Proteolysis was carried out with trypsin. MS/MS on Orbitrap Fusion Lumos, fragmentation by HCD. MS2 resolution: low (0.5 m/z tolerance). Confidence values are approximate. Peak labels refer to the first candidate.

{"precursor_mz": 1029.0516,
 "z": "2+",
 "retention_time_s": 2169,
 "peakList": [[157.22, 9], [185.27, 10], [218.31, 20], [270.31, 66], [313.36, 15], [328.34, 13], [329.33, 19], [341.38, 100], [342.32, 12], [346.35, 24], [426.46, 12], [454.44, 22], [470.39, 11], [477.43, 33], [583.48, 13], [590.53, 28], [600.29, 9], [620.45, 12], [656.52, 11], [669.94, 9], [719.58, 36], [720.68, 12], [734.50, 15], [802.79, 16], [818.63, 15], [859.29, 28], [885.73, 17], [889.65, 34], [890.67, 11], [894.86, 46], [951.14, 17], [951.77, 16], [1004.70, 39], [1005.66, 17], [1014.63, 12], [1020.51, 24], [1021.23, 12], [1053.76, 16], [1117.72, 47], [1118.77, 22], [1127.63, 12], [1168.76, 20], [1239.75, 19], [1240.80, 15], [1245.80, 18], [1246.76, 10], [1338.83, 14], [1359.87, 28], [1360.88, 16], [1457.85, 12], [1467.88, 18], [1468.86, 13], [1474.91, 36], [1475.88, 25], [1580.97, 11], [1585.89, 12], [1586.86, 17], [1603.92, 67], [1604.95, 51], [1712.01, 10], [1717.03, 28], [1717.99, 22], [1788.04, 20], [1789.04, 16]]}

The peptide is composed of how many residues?
The peptide is 19 residues long.

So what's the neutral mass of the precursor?
By the relation M = (m/z − 1.00728) × 2, M is 2056.089 Da.

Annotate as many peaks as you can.
157.22 b2 | 218.31 y2 | 270.31 b3 | 313.36 a4 | 328.34 y3-18 | 329.33 y3-17 | 341.38 b4 | 346.35 y3 | 426.46 a5 | 454.44 b5 | 477.43 y4 | 583.48 b6 | 590.53 y5 | 620.45 b12^2+ | 719.58 y6 | 720.68 y6 iso1 | 734.50 b14^2+ | 802.79 y14^2+ | 818.63 y7 | 859.29 y15^2+ | 885.73 y16-18^2+ | 889.65 y8 | 890.67 y8 iso1 | 894.86 y16^2+ | 951.14 y17^2+ | 1004.70 y9 | 1005.66 y9 iso1 | 1020.51 p-18^2+ | 1053.76 b10 | 1117.72 y10 | 1118.77 y10 iso1 | 1168.76 b11 | 1239.75 b12 | 1240.80 b12 iso1 | 1245.80 y11 | 1246.76 y11 iso1 | 1338.83 b13 | 1359.87 y12 | 1360.88 y12 iso1 | 1457.85 y13-17 | 1467.88 b14 | 1468.86 b14 iso1 | 1474.91 y13 | 1475.88 y13 iso1 | 1580.97 b15 | 1585.89 y14-18 | 1586.86 y14-17 | 1603.92 y14 | 1604.95 y14 iso1 | 1712.01 b16 | 1717.03 y15 | 1717.99 y15 iso1 | 1788.04 y16 | 1789.04 y16 iso1

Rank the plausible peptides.
GVIAIEDNKLDAVELMQAK (almost certain)

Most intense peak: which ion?
m/z 341.38 = b4; the first 4 residues (GVIA), charge 1+.

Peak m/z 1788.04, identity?
Ion: y16. m/z: 1788.04. Corresponds to the last 16 residues (AIEDNKLDAVELMQAK), charge 1+.

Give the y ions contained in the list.
y2, y3, y4, y5, y6, y7, y8, y9, y10, y11, y12, y13, y14, y15, y16 and y17.

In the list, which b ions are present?
b2, b3, b4, b5, b6, b10, b11, b12, b13, b14, b15 and b16.